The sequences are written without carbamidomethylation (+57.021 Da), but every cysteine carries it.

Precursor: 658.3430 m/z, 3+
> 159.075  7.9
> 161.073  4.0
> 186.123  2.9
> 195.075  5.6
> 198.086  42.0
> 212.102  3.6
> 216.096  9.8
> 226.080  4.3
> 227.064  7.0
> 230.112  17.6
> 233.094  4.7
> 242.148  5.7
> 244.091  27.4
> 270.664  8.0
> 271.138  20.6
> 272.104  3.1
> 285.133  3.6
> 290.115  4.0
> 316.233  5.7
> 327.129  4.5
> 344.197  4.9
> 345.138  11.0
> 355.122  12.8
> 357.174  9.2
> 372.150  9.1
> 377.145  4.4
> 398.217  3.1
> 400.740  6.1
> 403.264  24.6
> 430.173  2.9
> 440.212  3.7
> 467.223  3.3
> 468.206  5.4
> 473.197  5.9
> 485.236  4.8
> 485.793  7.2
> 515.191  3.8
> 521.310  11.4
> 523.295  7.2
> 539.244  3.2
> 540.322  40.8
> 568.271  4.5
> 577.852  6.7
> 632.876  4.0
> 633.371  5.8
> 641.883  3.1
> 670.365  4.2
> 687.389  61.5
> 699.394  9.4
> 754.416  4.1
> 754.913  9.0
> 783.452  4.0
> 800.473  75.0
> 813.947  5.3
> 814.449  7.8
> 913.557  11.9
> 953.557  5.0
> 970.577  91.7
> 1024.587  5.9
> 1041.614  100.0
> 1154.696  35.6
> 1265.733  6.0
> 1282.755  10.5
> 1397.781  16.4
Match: ASGMTQDQLAGILFHSLR(+28.03)
Match confidence: 0.90
Modified residues: dimethylation on R18
Formula: C86H141N25O26S
Monoisotopic mass: 1972.0200 Da
Precursor error: -6.5 ppm
Cleavages seen: 14 of 17
Protein: Beta-lactamase domain protein (Fjoh_4881, A5FA92)
What each peak is: 159.075: b2; 186.123: y1-NH3; 198.086: b3-H2O; 212.102: TQ-H2O internal; 216.096: b3; 230.112: TQ internal; 233.094: MT internal; 242.148: QL internal; 244.091: QD internal; 270.664: y4^2+; 272.104: GMT-H2O internal; 285.133: FH internal; 290.115: GMT internal; 316.233: y2; 327.129: TQD-H2O internal; 344.197: y5^2+; 345.138: TQD internal; 357.174: DQL internal; 372.150: QDQ internal; 377.145: SGMT internal; 398.217: LFH internal; 400.740: y6^2+; 403.264: y3; 430.173: b5-H2O; 473.197: TQDQ internal; 485.236: QDQL internal; 485.793: y8^2+; 521.310: y9^2+; 523.295: y4-NH3; 540.322: y4; 577.852: y10^2+; 632.876: y11-H2O^2+; 633.371: y11-NH3^2+; 641.883: y11^2+; 670.365: y5-NH3; 687.389: y5; 699.394: y12^2+; 754.416: y13-H2O^2+; 754.913: y13-NH3^2+; 783.452: y6-NH3; 800.473: y6; 813.947: y14^2+; 814.449: y14^2+ isotope; 913.557: y7; 953.557: y8-NH3; 970.577: y8; 1024.587: y9-NH3; 1041.614: y9; 1154.696: y10; 1265.733: y11-NH3; 1282.755: y11; 1397.781: y12

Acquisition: The sample was prepared from Flavobacterium johnsoniae UW101. Recorded for this sample: strain: UW101; material: soluble fraction; extract: SDS-PAGE gel bands, trypsin digest. The protein sample was treated with trypsin for digestion. Data were collected on Orbitrap Fusion Lumos.